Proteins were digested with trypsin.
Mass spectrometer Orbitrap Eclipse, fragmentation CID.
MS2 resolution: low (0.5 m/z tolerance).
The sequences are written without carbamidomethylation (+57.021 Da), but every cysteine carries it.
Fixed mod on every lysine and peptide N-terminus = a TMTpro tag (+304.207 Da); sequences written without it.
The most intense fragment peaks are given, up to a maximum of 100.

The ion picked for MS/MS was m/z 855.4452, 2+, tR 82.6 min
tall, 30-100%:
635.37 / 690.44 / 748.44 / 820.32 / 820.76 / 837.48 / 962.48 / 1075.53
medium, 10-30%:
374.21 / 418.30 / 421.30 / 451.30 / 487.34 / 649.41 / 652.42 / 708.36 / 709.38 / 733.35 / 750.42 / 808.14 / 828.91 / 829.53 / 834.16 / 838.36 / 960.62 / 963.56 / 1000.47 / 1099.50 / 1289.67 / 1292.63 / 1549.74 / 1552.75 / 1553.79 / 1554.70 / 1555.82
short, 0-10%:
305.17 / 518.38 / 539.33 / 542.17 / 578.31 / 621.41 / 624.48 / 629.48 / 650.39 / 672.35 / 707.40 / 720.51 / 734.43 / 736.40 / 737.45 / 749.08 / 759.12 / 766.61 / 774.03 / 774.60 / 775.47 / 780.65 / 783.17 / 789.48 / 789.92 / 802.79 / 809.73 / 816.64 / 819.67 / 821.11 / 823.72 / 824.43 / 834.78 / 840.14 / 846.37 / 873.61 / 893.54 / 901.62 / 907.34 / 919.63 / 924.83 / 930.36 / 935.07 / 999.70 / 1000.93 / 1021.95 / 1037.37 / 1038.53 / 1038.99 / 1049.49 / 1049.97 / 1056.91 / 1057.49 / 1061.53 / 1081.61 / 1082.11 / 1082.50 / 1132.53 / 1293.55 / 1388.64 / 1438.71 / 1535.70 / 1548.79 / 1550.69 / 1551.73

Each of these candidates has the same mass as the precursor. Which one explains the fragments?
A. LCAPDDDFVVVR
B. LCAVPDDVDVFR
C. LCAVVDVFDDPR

Option B. Matches (b and y ions) = 8 for A, 16 for B and 11 for C.

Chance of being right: 0.99
Explained peaks: 748.44 b4, 962.48 y8, 1075.53 b7, 635.37 y5, 1292.63 y11, 750.42 y6, 649.41 b3, 1289.67 b9, 421.30 y3, 960.62 b6, 418.30 b1, 963.56 y8 13C, 733.35 y6-NH3, 720.51 a4, 1061.53 y9, 578.31 b2, 1057.49 b7-H2O, 1132.53 y10, 1293.55 y11 13C, 621.41 a3, 1535.70 b11, 650.39 b3 13C, 518.38 y4-H2O, 1388.64 b10, 305.17 y2-NH3